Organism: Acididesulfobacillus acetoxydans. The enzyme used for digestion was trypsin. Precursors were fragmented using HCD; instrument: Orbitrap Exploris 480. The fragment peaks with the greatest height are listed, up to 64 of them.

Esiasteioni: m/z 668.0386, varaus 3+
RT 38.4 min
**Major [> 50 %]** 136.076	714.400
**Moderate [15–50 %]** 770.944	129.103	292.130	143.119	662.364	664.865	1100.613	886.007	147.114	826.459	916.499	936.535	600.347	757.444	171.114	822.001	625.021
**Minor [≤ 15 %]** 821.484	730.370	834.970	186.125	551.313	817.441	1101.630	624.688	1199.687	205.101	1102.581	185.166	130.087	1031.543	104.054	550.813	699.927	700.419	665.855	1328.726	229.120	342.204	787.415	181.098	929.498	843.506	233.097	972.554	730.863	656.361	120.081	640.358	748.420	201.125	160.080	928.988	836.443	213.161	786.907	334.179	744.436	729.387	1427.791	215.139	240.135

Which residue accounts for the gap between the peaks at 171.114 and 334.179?
Measured gap 163.065 versus residue mass 163.063: a match to tyrosine (Y).

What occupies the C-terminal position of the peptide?
Residue: lysine (K).

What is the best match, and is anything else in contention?
1. AVYQIVEVGAEVLREQAK: firm

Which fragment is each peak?
y1-H2O 129.103 | y1-NH3 130.087 | imm Y 136.076 | a2 143.119 | y1 147.114 | b2 171.114 | internal-IV-CO 185.166 | y2-NH3 201.125 | internal-IV 213.161 | internal-VE 229.120 | internal-YQ 292.130 | b3 334.179 | internal-IVE 342.204 | y10++ 550.813 | y10++ isotope 551.313 | y11++ 600.347 | y12-NH3++ 656.361 | precursor-NH3+++ 662.364 | y12++ 664.865 | y13++ 714.400 | y6 744.436 | y14++ 770.944 | y15-NH3++ 826.459 | y15++ 834.970 | y7 843.506 | y16++ 916.499 | y8 972.554 | y10 1100.613 | y11 1199.687 | y12 1328.726 | y13 1427.791

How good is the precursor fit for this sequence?
theoretical_mz=668.0371; error=+2.2 ppm.

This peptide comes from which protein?
Peptide deformylase (def, A0A8S0WHK3), residues 2 to 19.

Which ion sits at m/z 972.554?
The signal at m/z 972.554 is annotated y8: the last 8 residues (EVLREQAK), charge 1+.